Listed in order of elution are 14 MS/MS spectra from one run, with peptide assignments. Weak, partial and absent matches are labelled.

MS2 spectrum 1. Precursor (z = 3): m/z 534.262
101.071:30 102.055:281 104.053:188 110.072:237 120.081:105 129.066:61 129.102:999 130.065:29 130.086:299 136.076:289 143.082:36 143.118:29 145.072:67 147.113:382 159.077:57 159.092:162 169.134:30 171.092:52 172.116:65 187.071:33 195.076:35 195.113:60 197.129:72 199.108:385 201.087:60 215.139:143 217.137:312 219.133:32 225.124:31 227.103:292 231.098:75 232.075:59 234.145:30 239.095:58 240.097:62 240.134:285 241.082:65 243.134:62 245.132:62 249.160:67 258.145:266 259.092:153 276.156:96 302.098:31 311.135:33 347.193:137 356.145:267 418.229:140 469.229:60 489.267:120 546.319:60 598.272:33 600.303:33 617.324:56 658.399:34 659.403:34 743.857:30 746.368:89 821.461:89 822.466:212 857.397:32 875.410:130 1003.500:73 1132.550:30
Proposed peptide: PEEIEKEEQAAAEK
How sure: 99%
Explained peaks: 101.071 (immonium Q), 102.055 (immonium E), 129.102 (y1-H2O), 130.086 (y1-NH3), 147.113 (y1), 199.108 (a2), 227.103 (b2), 258.145 (y2-H2O), 276.156 (y2), 347.193 (y3), 356.145 (b3), 418.229 (y4), 469.229 (b4), 489.267 (y5), 598.272 (b5), 600.303 (y6-NH3), 617.324 (y6), 746.368 (y7), 857.397 (y8-H2O), 875.410 (y8), 1003.500 (y9), 1132.550 (y10)

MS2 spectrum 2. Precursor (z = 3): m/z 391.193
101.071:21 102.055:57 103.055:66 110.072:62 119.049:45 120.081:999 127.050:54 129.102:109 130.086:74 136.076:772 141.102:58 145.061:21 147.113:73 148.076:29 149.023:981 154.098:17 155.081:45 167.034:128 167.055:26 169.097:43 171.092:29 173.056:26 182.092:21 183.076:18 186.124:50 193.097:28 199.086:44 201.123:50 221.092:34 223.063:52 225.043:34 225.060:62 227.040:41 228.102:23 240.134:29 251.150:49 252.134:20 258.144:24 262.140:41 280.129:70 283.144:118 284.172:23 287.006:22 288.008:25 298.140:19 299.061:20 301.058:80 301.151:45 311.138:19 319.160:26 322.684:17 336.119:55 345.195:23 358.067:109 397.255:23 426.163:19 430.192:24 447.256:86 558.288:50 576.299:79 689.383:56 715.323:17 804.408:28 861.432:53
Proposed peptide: FYGDLEKD(cam)K
How sure: 55%
Other possibilities: FYGDLEK(cam)DK, probability 20%; something unlisted, probability 25%
Explained peaks for the leading candidate: 102.055 (immonium E), 120.081 (immonium F), 129.102 (y1-H2O), 130.086 (y1-NH3), 136.076 (immonium Y), 145.061 (GD-CO internal), 147.113 (y1), 173.056 (GD internal), 193.097 (YG-CO internal), 221.092 (YG internal), 240.134 (EK-H2O internal), 258.144 (EK internal), 283.144 (a2), 301.151 (y2-H2O), 311.138 (b2), 319.160 (y2), 336.119 (YGD internal), 345.195 (y5++), 430.192 (EKD(cam) internal), 447.256 (y3), 558.288 (y4-H2O), 576.299 (y4), 689.383 (y5), 804.408 (y6), 861.432 (y7)

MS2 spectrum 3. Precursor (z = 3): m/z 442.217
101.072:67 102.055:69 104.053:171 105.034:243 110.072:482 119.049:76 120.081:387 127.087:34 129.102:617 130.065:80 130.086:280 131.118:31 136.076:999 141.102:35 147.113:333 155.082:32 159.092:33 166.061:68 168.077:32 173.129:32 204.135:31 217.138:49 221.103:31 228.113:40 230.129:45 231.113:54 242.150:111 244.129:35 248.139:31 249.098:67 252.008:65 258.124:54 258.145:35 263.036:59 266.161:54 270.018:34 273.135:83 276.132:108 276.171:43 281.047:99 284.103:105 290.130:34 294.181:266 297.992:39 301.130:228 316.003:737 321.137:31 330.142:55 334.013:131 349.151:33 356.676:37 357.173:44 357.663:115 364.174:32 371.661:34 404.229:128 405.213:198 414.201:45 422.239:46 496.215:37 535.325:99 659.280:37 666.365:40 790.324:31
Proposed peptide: YHKN(deam)DMLQFK
How sure: 95%
Explained peaks: 101.072 (immonium Q), 104.053 (immonium M), 110.072 (immonium H), 120.081 (immonium F), 129.102 (y1-H2O), 130.086 (y1-NH3), 136.076 (immonium Y), 147.113 (y1), 242.150 (LQ internal), 244.129 (KN(deam) internal), 248.139 (QF-CO internal), 266.161 (HK internal), 273.135 (a2), 276.132 (QF internal), 276.171 (y2-H2O), 294.181 (y2), 301.130 (b2), 321.137 (b5-H2O++), 330.142 (b5++), 404.229 (y3-H2O), 405.213 (y3-NH3), 422.239 (y3), 496.215 (HKN(deam)D internal), 535.325 (y4), 659.280 (b5), 666.365 (y5), 790.324 (b6)

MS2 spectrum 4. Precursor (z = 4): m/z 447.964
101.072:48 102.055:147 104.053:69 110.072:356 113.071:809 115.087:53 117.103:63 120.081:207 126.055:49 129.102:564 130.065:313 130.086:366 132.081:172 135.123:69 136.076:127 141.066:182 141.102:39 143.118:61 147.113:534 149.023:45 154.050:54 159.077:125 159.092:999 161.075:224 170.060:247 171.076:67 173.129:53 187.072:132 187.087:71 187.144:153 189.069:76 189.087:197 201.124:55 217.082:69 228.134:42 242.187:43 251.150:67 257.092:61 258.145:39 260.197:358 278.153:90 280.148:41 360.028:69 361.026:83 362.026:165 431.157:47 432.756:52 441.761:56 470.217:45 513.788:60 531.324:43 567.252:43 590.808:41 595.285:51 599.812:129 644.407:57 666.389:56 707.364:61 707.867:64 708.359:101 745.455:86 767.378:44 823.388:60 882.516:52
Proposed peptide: GMWSEGN(deam)GSHTIRDLK
How sure: 90%
Explained peaks: 102.055 (immonium E), 104.053 (immonium M), 110.072 (immonium H), 129.102 (y1-H2O), 130.086 (y1-NH3), 147.113 (y1), 159.092 (immonium W), 161.075 (a2), 189.069 (b2), 242.187 (y2-H2O), 260.197 (y2), 432.756 (y7-H2O++), 441.761 (y7++), 513.788 (y9++), 531.324 (y4), 590.808 (y11-H2O++), 599.812 (y11++), 644.407 (y5), 745.455 (y6), 882.516 (y7)

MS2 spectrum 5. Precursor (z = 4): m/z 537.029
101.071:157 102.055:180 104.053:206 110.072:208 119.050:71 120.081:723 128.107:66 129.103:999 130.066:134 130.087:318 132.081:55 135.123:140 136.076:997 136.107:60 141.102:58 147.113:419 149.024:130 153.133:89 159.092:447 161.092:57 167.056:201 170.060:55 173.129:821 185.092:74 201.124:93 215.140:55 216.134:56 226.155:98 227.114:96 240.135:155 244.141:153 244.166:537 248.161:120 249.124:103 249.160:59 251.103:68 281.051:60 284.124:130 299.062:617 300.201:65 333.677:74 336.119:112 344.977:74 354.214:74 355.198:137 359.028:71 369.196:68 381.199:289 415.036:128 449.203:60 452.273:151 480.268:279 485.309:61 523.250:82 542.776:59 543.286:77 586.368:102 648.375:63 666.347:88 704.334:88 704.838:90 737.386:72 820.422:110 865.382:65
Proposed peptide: SRHVWASKEELGDYLQPK selected as M+2
How sure: 99%
Explained peaks: 101.071 (immonium Q), 102.055 (immonium E), 110.072 (immonium H), 129.103 (y1-H2O), 130.087 (y1-NH3), 136.076 (immonium Y), 147.113 (y1), 159.092 (immonium W), 226.155 (y2-H2O), 227.114 (b2-NH3), 244.141 (b2), 244.166 (y2), 333.677 (b5++), 336.119 (GDY internal), 354.214 (y3-H2O), 355.198 (y3-NH3), 369.196 (b6++), 381.199 (b3), 449.203 (LGDY internal), 452.273 (a4), 480.268 (b4), 485.309 (y4), 648.375 (y5), 666.347 (b5), 737.386 (b6), 820.422 (y7)

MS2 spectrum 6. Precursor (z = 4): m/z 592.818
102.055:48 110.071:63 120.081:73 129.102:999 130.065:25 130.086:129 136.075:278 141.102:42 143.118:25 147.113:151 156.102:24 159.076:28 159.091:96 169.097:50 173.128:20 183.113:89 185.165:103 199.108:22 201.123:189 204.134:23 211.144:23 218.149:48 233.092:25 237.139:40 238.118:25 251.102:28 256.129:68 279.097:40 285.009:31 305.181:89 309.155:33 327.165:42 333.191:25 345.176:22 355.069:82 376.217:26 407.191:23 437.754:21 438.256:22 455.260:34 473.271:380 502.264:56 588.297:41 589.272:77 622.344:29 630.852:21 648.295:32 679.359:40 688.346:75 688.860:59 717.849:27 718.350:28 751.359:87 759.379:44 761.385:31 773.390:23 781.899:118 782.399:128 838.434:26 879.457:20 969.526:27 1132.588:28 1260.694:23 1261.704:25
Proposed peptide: EVKYDSSLRPLSIKYDPASAK selected as M+1
How sure: 90%
Explained peaks: 102.055 (a1), 129.102 (y1-H2O), 130.086 (y1-NH3), 136.075 (immonium Y), 147.113 (y1), 201.123 (a2), 218.149 (y2), 237.139 (y5++), 238.118 (PAS-H2O internal), 256.129 (PAS internal), 305.181 (y3), 327.165 (PASA internal), 376.217 (y4), 407.191 (KYD internal), 455.260 (y5-H2O), 473.271 (y5), 502.264 (b4-H2O), 588.297 (y6), 679.359 (b12-H2O++), 751.359 (y7), 879.457 (y8)

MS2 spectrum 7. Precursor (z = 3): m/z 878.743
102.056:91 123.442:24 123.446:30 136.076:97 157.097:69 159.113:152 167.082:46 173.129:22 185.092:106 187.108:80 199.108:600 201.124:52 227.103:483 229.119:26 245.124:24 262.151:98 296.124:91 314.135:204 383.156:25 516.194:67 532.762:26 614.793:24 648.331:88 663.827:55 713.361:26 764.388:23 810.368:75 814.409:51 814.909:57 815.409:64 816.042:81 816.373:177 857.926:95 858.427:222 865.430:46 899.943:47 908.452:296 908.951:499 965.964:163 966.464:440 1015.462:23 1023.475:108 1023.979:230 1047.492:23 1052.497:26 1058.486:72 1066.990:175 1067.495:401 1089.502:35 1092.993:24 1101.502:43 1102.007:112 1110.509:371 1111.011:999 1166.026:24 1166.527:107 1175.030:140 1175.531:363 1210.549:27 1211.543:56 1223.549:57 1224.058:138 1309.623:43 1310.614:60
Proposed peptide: VSPESSDDTSTTVVYRMESLGERS selected as M+2
How sure: 99%
Explained peaks: 102.056 (immonium E), 136.076 (immonium Y), 159.113 (a2), 187.108 (b2), 245.124 (y2-NH3), 262.151 (y2), 296.124 (SPE-H2O internal), 314.135 (SPE internal), 516.194 (PESSD internal), 532.762 (y9++), 648.331 (y6), 663.827 (y11++), 713.361 (y12++), 814.409 (y14++), 814.909 (y14++ M+1), 815.409 (y14++ M+2), 816.042 (y22+++), 816.373 (y22+++ M+1), 857.926 (y15++), 858.427 (y15++ M+1), 899.943 (y16-NH3++), 908.452 (y16++), 908.951 (y16++ M+1), 965.964 (y17++), 966.464 (y17++ M+1), 1023.475 (y18++), 1023.979 (y18++ M+1), 1047.492 (y9-NH3), 1058.486 (y19-NH3++), 1066.990 (y19++), 1067.495 (y19++ M+1), 1092.993 (b20++), 1101.502 (y20-H2O++), 1102.007 (y20-H2O++ M+1), 1110.509 (y20++), 1111.011 (y20++ M+1), 1166.026 (y21-H2O++), 1166.527 (y21-H2O++ M+1), 1175.030 (y21++), 1175.531 (y21++ M+1), 1210.549 (y10-NH3), 1211.543 (y10-NH3 M+1), 1223.549 (y22++), 1224.058 (y22++ M+1), 1309.623 (y11-NH3)

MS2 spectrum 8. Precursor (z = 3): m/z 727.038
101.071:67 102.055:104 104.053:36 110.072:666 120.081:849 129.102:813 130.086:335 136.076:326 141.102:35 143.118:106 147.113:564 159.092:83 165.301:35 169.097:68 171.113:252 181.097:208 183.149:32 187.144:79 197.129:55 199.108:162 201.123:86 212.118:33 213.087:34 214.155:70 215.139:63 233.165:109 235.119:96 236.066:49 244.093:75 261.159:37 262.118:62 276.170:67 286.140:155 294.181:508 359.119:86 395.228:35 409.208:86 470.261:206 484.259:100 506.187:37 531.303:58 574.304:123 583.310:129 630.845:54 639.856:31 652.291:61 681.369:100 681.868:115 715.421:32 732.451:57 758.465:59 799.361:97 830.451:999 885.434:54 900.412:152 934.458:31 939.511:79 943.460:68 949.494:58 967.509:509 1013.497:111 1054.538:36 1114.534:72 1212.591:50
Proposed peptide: FLNRIADHPTLTFNEDFK selected as M+1
How sure: 99%
Explained peaks: 102.055 (immonium E), 110.072 (immonium H), 120.081 (immonium F), 129.102 (y1-H2O), 130.086 (y1-NH3), 147.113 (y1), 171.113 (PT-CO internal), 181.097 (PT-H2O internal), 187.144 (TL-CO internal), 197.129 (TL-H2O internal), 199.108 (PT internal), 215.139 (TL internal), 233.165 (a2), 235.119 (HP internal), 244.093 (NE internal), 261.159 (b2), 262.118 (FN internal), 276.170 (y2-H2O), 294.181 (y2), 359.119 (NED internal), 409.208 (y3), 484.259 (b8++), 506.187 (FNED internal), 531.303 (b4), 574.304 (b10-H2O++), 583.310 (b10++), 630.845 (b11-H2O++), 639.856 (b11++), 652.291 (y5), 681.369 (b12-H2O++), 681.868 (b12-H2O++ M+1), 715.421 (b6), 799.361 (y6), 830.451 (b7), 900.412 (y7), 934.458 (b16-NH3++), 939.511 (a8), 949.494 (b8-H2O), 967.509 (b8), 1013.497 (y8), 1114.534 (y9)

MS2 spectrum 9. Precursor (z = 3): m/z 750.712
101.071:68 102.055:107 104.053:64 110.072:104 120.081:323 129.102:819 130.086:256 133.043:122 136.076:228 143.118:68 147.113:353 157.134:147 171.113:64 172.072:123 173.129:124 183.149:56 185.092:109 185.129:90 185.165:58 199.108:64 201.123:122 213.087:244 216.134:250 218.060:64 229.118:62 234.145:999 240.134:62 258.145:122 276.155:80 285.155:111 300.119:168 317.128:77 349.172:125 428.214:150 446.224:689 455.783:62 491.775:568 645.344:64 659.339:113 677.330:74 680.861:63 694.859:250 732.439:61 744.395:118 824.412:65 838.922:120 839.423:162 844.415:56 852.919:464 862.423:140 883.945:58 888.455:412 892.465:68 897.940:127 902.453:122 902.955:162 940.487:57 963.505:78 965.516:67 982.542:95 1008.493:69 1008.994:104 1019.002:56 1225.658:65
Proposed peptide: VNDRRILDGMFAVC(cam)GVPDSK selected as M+1
How sure: 99%
Explained peaks: 104.053 (immonium M), 120.081 (immonium F), 129.102 (y1-H2O), 130.086 (y1-NH3), 133.043 (immonium C(cam)), 143.118 (AV-CO internal), 147.113 (y1), 171.113 (AV internal), 185.092 (PD-CO internal), 201.123 (LD-CO internal), 213.087 (PD internal), 216.134 (y2-H2O), 218.060 (C(cam)G internal), 229.118 (LD internal), 234.145 (y2), 300.119 (PDS internal), 317.128 (VC(cam)G internal), 349.172 (y3), 428.214 (y4-H2O), 446.224 (y4), 491.775 (b8++), 659.339 (b11++), 694.859 (b12++), 744.395 (b13++), 824.412 (b14++), 852.919 (b15++), 902.453 (b16++), 902.955 (b16++ M+1), 965.516 (b8-NH3), 982.542 (b8), 1008.493 (b18++), 1008.994 (b18++ M+1)

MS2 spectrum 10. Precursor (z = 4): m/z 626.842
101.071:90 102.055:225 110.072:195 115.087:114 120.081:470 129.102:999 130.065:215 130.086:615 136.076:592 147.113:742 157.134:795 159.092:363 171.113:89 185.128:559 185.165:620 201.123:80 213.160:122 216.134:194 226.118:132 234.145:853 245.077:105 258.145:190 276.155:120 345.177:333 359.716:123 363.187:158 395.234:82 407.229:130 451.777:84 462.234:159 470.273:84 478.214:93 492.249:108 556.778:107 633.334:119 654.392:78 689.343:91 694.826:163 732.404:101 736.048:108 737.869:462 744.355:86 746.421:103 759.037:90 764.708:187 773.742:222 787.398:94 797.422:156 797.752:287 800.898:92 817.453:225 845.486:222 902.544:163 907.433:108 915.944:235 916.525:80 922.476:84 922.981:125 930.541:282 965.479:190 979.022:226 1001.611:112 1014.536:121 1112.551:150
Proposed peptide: LAIAERYLVPQARTLC(cam)GLDESK selected as M+1
How sure: 99%
Explained peaks: 101.071 (immonium Q), 102.055 (immonium E), 129.102 (y1-H2O), 130.086 (y1-NH3), 136.076 (immonium Y), 147.113 (y1), 157.134 (a2), 171.113 (GL internal), 185.128 (b2), 185.165 (LV-CO internal), 213.160 (LV internal), 216.134 (y2-H2O), 226.118 (PQ internal), 234.145 (y2), 245.077 (DE internal), 345.177 (y3-H2O), 363.187 (y3), 470.273 (IAER internal), 478.214 (y4), 492.249 (y13+++), 654.392 (b6), 689.343 (y12++), 736.048 (y19+++), 737.869 (y13++), 773.742 (y20+++), 787.398 (y14++), 797.422 (y21+++), 797.752 (y21+++ M+1), 817.453 (b7), 902.544 (a8), 930.541 (b8)

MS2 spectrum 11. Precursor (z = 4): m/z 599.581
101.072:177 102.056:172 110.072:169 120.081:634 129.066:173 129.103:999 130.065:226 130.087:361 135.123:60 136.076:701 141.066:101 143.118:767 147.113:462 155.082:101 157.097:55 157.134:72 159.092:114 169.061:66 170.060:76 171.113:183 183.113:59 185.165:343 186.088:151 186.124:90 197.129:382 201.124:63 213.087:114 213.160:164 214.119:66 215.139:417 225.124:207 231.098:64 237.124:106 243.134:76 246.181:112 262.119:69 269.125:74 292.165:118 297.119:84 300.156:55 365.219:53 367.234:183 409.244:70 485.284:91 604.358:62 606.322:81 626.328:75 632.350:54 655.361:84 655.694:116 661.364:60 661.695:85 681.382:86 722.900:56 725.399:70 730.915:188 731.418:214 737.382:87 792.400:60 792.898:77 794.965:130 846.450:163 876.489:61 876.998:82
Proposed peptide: ELGIETYKVNVNERLVQYVK selected as M+1
How sure: 99%
Explained peaks: 101.072 (immonium Q), 102.056 (a1), 129.103 (y1-H2O), 130.087 (y1-NH3), 136.076 (immonium Y), 147.113 (y1), 215.139 (a2), 225.124 (b2-H2O), 243.134 (b2), 246.181 (y2), 300.156 (b3), 409.244 (y3), 661.364 (y16+++), 661.695 (y16+++ M+1), 681.382 (y11++), 730.915 (y12++), 731.418 (y12++ M+1), 794.965 (y13++), 876.489 (y14++), 876.998 (y14++ M+1)

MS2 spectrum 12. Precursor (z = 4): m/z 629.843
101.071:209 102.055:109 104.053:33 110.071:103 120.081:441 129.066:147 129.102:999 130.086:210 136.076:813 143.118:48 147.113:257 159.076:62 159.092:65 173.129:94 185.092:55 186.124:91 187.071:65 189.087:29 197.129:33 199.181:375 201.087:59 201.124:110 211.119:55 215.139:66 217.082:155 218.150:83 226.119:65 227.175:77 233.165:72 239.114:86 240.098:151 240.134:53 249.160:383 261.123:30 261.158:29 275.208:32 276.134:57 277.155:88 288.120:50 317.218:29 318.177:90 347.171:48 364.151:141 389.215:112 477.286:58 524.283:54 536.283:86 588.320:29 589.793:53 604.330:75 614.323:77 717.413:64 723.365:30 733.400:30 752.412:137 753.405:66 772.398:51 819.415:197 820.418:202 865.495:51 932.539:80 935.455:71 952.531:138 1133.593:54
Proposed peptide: QQITAQKQDLEAEVSKLTGEVAK selected as M+2
How sure: 90%
Explained peaks: 101.071 (a1), 102.055 (immonium E), 129.102 (y1-H2O), 130.086 (y1-NH3), 147.113 (y1), 201.124 (y2-NH3), 218.150 (y2), 239.114 (b2-H2O), 240.098 (b2-NH3), 317.218 (y3), 524.283 (b5-H2O), 604.330 (y6), 717.413 (y7), 932.539 (y9)

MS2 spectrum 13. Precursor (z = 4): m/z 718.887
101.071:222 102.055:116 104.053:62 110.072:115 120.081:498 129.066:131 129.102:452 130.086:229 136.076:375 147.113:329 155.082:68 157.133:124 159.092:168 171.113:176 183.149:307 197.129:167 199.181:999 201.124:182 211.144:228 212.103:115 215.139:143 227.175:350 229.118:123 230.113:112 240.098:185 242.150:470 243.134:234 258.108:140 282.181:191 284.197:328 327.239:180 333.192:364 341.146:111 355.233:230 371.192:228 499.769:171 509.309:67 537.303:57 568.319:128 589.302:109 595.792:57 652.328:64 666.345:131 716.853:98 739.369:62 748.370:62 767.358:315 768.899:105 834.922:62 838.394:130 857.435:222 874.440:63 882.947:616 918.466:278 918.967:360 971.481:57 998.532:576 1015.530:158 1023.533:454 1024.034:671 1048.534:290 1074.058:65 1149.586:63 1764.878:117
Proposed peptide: LLGALEQTPLAPMASRSHPPTQLEWK selected as M+1
How sure: 90%
Explained peaks: 101.071 (immonium Q), 102.055 (immonium E), 104.053 (immonium M), 110.072 (immonium H), 129.102 (y1-H2O), 130.086 (y1-NH3), 147.113 (y1), 159.092 (immonium W), 199.181 (a2), 227.175 (b2), 242.150 (LGA internal), 282.181 (PLA internal), 284.197 (b3), 327.239 (a4), 333.192 (y2), 355.233 (b4), 371.192 (LEQ internal), 499.769 (y8++), 537.303 (PPTQL internal), 666.345 (PPTQLE internal), 768.899 (y13++), 874.440 (y15-NH3++), 882.947 (y15++), 918.466 (y16++), 918.967 (y16++ M+1), 998.532 (y8), 1023.533 (y18++), 1024.034 (y18++ M+1), 1074.058 (y19++), 1764.878 (y15)

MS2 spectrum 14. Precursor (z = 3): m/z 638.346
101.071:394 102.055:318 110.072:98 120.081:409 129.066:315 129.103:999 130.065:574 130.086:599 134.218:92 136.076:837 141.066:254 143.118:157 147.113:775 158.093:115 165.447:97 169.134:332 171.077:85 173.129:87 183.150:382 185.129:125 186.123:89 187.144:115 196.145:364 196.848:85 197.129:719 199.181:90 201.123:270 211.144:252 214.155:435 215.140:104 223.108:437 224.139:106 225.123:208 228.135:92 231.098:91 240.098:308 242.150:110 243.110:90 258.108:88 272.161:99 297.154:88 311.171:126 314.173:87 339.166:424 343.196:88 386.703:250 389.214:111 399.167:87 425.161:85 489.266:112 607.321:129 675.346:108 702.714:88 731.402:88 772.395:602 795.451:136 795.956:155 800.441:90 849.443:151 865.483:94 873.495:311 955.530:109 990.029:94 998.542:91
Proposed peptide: SAIAVQGGLTELPWDGGLK selected as M+1
How sure: 90%
Explained peaks: 101.071 (immonium Q), 102.055 (immonium E), 129.103 (y1-H2O), 130.086 (y1-NH3), 141.066 (b2-H2O), 147.113 (y1), 272.161 (b3), 343.196 (b4), 386.703 (y7++), 489.266 (y5), 675.346 (y6), 772.395 (y7)

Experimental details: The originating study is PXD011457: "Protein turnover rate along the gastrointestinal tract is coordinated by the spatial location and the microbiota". organism=Mus musculus. Sample conditions: fraction: SAX fraction pH 3. Protein cleavage by trypsin. Which fragmentation method? HCD.